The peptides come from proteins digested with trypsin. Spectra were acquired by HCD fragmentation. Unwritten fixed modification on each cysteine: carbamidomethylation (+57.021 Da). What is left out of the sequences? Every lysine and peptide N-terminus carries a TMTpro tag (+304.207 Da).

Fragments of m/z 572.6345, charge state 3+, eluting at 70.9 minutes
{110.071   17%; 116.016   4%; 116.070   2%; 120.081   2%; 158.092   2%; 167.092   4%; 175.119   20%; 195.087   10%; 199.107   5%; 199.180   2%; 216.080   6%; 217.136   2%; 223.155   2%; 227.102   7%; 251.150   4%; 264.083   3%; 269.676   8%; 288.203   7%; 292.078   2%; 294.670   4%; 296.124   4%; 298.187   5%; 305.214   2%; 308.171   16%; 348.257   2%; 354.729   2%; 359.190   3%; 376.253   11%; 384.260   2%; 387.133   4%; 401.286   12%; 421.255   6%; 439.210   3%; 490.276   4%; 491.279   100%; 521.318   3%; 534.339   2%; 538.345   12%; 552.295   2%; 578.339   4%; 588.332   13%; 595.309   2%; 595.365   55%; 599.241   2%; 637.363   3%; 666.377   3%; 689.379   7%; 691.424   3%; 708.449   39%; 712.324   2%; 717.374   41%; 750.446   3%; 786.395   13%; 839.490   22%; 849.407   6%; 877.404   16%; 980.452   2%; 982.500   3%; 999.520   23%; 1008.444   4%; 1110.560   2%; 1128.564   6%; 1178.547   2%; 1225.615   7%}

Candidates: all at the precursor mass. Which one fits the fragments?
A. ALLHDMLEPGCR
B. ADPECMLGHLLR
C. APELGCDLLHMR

Candidate B, ADPECMLGHLLR. b and y ions matched in the spectrum: 2 for A, 20 for B and 2 for C.

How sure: secure
Identified fragments: {"110.071": "H immonium", "158.092": "y1-NH3", "167.092": "GH-CO internal", "175.119": "y1", "195.087": "GH internal", "199.107": "PE-CO internal", "223.155": "HL-CO internal", "227.102": "PE internal", "251.150": "HL internal", "264.083": "CM-CO internal", "269.676": "y4++", "288.203": "y2", "292.078": "CM internal", "298.187": "y5++", "305.214": "whole tag", "308.171": "LGH internal", "348.257": "a1", "354.729": "y6++", "376.253": "b1", "384.260": "y3-NH3", "387.133": "PEC internal", "401.286": "y3", "421.255": "LGHL internal", "439.210": "MLGH internal", "491.279": "b2", "521.318": "y4-NH3", "538.345": "y4", "578.339": "y5-NH3", "588.332": "b3", "595.365": "y5", "689.379": "a4", "691.424": "y6-NH3", "708.449": "y6", "717.374": "b4", "839.490": "y7", "849.407": "a5", "877.404": "b5", "980.452": "a6", "982.500": "y8-NH3", "999.520": "y8", "1008.444": "b6", "1110.560": "y9-H2O", "1128.564": "y9", "1178.547": "b8", "1225.615": "y10"}